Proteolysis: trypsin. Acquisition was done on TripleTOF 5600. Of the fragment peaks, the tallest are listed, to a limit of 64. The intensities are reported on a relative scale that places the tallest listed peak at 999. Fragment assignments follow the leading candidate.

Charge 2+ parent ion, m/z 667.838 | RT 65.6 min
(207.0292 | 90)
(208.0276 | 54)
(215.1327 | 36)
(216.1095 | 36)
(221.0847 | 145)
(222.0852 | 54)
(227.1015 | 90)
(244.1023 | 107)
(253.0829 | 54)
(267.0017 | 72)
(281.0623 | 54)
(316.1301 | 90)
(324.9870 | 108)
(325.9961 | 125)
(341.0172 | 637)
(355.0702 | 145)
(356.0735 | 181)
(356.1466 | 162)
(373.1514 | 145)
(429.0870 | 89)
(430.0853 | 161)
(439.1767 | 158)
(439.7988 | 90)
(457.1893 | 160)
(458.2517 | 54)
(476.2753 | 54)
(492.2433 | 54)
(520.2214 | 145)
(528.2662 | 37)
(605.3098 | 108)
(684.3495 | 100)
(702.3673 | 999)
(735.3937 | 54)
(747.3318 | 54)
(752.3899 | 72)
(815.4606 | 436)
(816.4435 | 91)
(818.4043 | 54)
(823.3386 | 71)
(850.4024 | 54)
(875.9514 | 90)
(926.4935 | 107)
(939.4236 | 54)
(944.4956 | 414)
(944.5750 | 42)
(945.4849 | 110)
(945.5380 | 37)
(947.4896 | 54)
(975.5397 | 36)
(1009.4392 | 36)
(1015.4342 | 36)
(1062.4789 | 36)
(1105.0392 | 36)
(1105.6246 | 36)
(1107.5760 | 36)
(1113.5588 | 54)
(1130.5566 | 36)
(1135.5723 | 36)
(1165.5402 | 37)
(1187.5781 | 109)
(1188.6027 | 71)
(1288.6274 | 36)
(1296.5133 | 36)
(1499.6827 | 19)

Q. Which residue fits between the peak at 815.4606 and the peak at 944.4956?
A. The residue mass of glutamate (E) is 129.0426, which matches the gap of 129.0350.

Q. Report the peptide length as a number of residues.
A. The peptide is 11 residues long.

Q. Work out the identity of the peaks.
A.
* 476.2753 = y4
* 605.3098 = y5
* 702.3673 = y6
* 815.4606 = y7
* 944.4956 = y8
* 1130.5566 = y9
* 1187.5781 = y10
* 520.2214 = b4
* 684.3495 = y6-18
* 926.4935 = y8-18
* 1113.5588 = y9-17
* 356.1466 = PEE internal
* 373.1514 = GWE internal

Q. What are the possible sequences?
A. FGWELPEETVK (0.99)